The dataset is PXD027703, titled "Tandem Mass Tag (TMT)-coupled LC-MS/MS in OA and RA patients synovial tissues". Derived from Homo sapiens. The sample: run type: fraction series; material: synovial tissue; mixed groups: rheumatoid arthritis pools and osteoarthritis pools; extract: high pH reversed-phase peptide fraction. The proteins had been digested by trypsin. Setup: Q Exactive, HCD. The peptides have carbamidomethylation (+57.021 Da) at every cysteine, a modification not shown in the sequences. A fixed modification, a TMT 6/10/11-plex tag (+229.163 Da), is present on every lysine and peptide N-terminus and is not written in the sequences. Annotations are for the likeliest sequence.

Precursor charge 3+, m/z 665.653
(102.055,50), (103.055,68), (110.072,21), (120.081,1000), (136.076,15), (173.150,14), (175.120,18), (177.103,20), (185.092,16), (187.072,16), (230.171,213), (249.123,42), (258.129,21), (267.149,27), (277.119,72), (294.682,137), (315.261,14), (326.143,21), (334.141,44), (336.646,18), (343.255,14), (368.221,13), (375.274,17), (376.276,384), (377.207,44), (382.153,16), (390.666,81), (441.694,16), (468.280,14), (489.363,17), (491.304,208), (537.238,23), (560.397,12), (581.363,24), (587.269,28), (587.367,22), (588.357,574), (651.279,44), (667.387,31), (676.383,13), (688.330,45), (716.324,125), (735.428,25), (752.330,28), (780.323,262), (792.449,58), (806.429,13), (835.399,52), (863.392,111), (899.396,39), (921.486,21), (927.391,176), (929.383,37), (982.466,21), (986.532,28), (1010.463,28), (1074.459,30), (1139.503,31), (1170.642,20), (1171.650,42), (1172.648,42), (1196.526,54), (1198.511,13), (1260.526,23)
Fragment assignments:
mz,ion
102.055,imm. E
120.081,imm. F
187.072,EG internal
230.171,intact tag
249.123,EF-CO internal
277.119,EF internal
294.682,y3++
334.141,FEG internal
376.276,y1
377.207,b1
491.304,y2
537.238,b2
588.357,y3
651.279,b3
716.324,b4-CH4SO
735.428,y4
752.330,a4
780.323,b4
792.449,y5
863.392,b5-CH4SO
899.396,a5
921.486,y6
927.391,b5
1010.463,b6-CH4SO
1074.459,b6
1139.503,b7-CH4SO
1196.526,b8-CH4SO
1260.526,b8
Hits:
- M[Oxidation]CNEFFEGFPDK	0.99
Formula: C84[13C]8H133N17[15N]2O26S2
Theoretical neutral mass: 1993.9320 Da
Bond coverage: 11 of 11
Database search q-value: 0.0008
Source protein: Protein S100-A4 (S100A4, P26447)
Organism: Homo sapiens
Measured neutral mass: 1993.937 Da
Termini: one end was not made by the enzyme